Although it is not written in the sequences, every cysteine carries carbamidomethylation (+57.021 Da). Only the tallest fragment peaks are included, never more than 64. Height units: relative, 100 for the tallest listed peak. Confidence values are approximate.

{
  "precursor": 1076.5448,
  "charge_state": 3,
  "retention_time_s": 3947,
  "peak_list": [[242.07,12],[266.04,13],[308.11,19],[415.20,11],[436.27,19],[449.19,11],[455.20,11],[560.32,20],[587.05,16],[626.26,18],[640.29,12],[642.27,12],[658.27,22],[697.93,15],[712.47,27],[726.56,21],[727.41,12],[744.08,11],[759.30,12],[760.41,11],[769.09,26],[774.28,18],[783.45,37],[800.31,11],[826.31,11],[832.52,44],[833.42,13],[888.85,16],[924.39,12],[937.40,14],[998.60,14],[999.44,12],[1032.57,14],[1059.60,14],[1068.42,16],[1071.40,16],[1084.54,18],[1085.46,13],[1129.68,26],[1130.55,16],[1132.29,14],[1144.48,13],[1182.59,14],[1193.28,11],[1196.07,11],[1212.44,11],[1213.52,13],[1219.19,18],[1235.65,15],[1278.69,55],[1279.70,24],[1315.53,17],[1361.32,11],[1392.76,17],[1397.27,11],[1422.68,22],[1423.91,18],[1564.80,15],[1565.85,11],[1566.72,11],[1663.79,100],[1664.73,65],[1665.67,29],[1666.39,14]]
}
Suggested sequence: GLHQMGIKYDGNHIPGSPLQFYVDAINSR, probability 90%
Modified residues: none; Precursor error: +4.4 ppm; Bonds covered: 10 of 28; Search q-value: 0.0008; Taxon: Homo sapiens; Measured neutral mass: 3226.613 Da; Order not shown by the fragments: G1-H3, M5-H13, P15-S17, P18-L19, V23-D24, A25-R29
Interpreted peaks:
ion	m/z
y5	560.32
y7	774.28
y8	937.40
y9	1084.54
y10	1212.44
y12	1422.68
y15	1663.79
y15++	832.52
y16++	888.85
b3	308.11
b4	436.27
b13++	726.56
b14	1564.80
b25-H2O++	1361.32
y6-NH3 or b12++	658.27
y9 M+1	1085.46
b14 M+1	1565.85
y15 M+1	1664.73

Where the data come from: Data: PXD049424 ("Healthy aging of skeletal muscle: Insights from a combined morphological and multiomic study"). Sample species: Homo sapiens. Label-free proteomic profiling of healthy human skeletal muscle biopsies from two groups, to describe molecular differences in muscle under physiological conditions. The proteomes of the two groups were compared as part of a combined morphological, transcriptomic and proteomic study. Sample details: material: skeletal muscle biopsy; clinical group: healthy (no neuromuscular disorder); extract: whole tissue protein lysate, tryptic digest. Proteolytic enzyme: trypsin. Fragmentation: HCD; instrument: Orbitrap Fusion Lumos. Fragments were measured at unit resolution, so match them within 0.5 m/z.